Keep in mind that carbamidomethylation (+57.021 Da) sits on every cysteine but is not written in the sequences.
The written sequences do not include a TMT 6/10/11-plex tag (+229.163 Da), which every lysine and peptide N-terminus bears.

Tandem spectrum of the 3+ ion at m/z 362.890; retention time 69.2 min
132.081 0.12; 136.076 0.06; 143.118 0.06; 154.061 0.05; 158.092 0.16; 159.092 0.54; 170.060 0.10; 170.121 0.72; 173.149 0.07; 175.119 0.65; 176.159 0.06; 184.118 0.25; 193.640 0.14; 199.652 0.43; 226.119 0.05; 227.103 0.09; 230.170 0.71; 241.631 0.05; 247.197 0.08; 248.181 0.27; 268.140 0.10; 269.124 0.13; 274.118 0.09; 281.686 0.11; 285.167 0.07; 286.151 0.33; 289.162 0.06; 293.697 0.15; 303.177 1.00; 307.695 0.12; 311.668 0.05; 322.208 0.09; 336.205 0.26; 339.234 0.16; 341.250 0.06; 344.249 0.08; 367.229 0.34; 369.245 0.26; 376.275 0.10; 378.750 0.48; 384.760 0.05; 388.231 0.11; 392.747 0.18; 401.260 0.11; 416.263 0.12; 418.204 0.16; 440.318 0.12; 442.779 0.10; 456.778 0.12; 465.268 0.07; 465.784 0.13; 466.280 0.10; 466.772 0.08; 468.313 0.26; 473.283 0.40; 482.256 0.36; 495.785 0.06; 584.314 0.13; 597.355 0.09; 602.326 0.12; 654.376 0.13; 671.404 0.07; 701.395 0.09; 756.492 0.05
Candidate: RVEGLQR (confidence 0.99)
PTMs: only the fixed ones
Calculated mass: 1085.6508 Da
Share of listed intensity explained: 43%
Protein match: Phosphatidylinositol-3-phosphate phosphatase MTMR1 (MTMR1, Q13613)
Protein positions: 631-637
Organism: Homo sapiens
Observed mass: 1085.648 Da
Peak identities:
132.081 0.12 [unknown]; 136.076 0.06 [unknown]; 143.118 0.06 [unknown]; 154.061 0.05 [unknown]; 158.092 0.16 [y1-NH3]; 159.092 0.54 [unknown]; 170.060 0.10 [unknown]; 170.121 0.72 [unknown]; 173.149 0.07 [unknown]; 175.119 0.65 [y1]; 176.159 0.06 [unknown]; 184.118 0.25 [unknown]; 193.640 0.14 [b1^2]; 199.652 0.43 [unknown]; 226.119 0.05 [unknown]; 227.103 0.09 [unknown]; 230.170 0.71 [tag ion]; 241.631 0.05 [unknown]; 247.197 0.08 [unknown]; 248.181 0.27 [unknown]; 268.140 0.10 [unknown]; 269.124 0.13 [unknown]; 274.118 0.09 [unknown]; 281.686 0.11 [unknown]; 285.167 0.07 [y2-H2O]; 286.151 0.33 [y2-NH3]; 289.162 0.06 [unknown]; 293.697 0.15 [unknown]; 303.177 1.00 [y2]; 307.695 0.12 [b3^2]; 311.668 0.05 [unknown]; 322.208 0.09 [unknown]; 336.205 0.26 [b4^2]; 339.234 0.16 [unknown]; 341.250 0.06 [unknown]; 344.249 0.08 [unknown]; 367.229 0.34 [unknown]; 369.245 0.26 [unknown]; 376.275 0.10 [unknown]; 378.750 0.48 [unknown]; 384.760 0.05 [unknown]; 388.231 0.11 [unknown]; 392.747 0.18 [b5^2]; 401.260 0.11 [unknown]; 416.263 0.12 [y3]; 418.204 0.16 [unknown]; 440.318 0.12 [unknown]; 442.779 0.10 [unknown]; 456.778 0.12 [b6^2]; 465.268 0.07 [unknown]; 465.784 0.13 [unknown]; 466.280 0.10 [unknown]; 466.772 0.08 [unknown]; 468.313 0.26 [b2-NH3]; 473.283 0.40 [y4]; 482.256 0.36 [unknown]; 495.785 0.06 [unknown]; 584.314 0.13 [y5-H2O]; 597.355 0.09 [b3-NH3]; 602.326 0.12 [y5]; 654.376 0.13 [b4-NH3]; 671.404 0.07 [b4]; 701.395 0.09 [y6]; 756.492 0.05 [unknown]

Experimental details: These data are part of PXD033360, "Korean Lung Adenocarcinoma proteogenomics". Biological source: Homo sapiens. Experimental condition: material: lung tissue; clinical group: never-smoker lung adenocarcinoma without EGFR or ALK alteration; extract: tryptic peptides, high-pH reversed-phase fraction, global proteome; fraction: 10. Proteolytic enzyme: trypsin. Acquisition: HCD on Q Exactive.